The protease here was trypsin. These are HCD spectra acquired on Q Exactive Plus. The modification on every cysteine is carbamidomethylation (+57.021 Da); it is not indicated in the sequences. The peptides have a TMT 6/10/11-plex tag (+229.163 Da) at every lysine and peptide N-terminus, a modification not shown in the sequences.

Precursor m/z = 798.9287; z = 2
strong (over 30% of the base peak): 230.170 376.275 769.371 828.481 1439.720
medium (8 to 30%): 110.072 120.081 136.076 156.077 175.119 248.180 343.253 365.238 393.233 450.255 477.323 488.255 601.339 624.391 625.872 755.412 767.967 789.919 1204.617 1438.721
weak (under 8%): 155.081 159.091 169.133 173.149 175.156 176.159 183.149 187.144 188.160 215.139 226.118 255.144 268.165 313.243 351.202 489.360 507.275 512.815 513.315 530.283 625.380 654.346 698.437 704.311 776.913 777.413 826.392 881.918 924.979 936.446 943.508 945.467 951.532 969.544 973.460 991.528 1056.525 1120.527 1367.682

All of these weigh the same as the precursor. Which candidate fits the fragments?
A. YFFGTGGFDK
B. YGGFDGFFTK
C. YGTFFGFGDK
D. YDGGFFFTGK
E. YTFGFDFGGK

B

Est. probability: 0.99
Ion assignments:
imm. F	120.08
imm. Y	136.08
cleaved tag	230.17
a1	365.24
y1	376.28
b1	393.23
b2	450.26
y2	477.32
b3	507.28
y3	624.39
b4	654.35
b5	769.37
precursor-18^2	789.92
b6	826.39
y5	828.48
y6	943.51
a7	945.47
b7	973.46
b8	1120.53
y9	1204.62
Probable second peptide in the scan: EEIPGLTIFDLTKPEDHGPDFHAR, charge 4, m/z 798.93; its peaks: y1 175.12, b2 488.26, y4 530.28, b3 601.34, b5 755.41, y8 936.45, b7 969.54